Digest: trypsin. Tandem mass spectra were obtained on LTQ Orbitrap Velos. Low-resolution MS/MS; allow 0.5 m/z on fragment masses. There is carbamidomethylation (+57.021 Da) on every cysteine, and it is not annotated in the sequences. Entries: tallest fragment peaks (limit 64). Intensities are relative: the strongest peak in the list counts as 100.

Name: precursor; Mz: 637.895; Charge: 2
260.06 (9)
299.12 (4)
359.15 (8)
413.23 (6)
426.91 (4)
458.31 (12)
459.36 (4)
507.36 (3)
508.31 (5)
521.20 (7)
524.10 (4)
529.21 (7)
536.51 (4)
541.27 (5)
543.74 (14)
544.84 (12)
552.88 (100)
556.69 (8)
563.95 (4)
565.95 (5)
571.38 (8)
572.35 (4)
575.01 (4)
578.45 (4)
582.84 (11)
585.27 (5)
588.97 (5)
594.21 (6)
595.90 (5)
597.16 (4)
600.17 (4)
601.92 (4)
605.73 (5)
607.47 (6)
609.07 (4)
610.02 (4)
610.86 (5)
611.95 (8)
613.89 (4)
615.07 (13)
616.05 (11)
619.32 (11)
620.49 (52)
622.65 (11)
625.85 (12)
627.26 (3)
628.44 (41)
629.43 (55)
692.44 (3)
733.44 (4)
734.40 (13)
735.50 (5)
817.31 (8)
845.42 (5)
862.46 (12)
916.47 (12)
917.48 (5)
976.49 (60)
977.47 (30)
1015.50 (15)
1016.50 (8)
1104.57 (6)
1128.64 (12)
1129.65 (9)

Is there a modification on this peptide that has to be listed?
No, none.

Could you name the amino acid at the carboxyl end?
K (lysine).

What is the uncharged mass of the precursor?
Using (m/z − 1.00728) × 2, the mass is 1273.775 Da.

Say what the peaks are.
260.06 → y2 +LK
359.15 → y3 +V
458.31 → y4 +V
571.38 → y5 +I
734.40 → y6 +Y
862.46 → y7 +Q
976.49 → y8 +N
1104.57 → y9 +K
552.88 → y9(2+)
299.12 → b3 +GIK
413.23 → b4 +N
541.27 → b5 +Q
817.31 → b7 +YI
916.47 → b8 +V
1015.50 → b9 +V
1128.64 → b10 +L
845.42 → y7-NH3
628.44 → precursor-H2O(2+)
459.36 → y4+i
735.50 → y6+i
917.48 → b8+i
977.47 → y8+i
1016.50 → b9+i
1129.65 → b10+i

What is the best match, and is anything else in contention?
GIKNQYIVVLK (confidence 0.99)